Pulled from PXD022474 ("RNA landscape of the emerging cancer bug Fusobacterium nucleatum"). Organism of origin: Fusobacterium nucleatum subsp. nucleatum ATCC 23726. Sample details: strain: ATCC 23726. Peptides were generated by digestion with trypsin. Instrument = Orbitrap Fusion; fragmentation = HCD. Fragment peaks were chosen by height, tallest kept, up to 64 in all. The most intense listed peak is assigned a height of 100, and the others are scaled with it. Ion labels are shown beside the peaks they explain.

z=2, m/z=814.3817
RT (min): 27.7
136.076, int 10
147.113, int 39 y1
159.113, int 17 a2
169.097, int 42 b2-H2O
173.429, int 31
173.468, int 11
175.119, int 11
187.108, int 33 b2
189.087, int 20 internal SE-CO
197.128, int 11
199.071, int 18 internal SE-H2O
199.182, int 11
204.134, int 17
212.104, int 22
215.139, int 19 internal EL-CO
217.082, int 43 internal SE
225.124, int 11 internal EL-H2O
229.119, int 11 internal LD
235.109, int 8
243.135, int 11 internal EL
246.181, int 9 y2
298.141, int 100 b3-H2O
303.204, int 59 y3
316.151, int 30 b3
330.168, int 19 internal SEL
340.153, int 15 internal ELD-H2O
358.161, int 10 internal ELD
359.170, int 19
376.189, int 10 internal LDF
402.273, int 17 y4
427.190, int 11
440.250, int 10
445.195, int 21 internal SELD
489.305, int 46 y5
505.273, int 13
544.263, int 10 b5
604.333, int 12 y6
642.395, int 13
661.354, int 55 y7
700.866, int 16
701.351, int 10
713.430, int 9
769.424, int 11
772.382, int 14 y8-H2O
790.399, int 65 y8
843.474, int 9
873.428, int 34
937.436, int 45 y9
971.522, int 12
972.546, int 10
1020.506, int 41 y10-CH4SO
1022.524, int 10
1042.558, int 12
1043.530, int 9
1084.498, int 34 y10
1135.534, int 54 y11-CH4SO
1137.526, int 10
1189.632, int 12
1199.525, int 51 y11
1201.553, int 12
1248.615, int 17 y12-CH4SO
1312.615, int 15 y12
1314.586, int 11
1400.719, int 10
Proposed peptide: VSELDFM[Oxidation]EGDSVGVK, very high
Calculated mass: 1626.7447 Da
Cleavages seen: 13 of 14
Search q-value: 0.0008
From protein: Peptide chain release factor 2 (prfB, D5RCA2)
Taxon: Fusobacterium nucleatum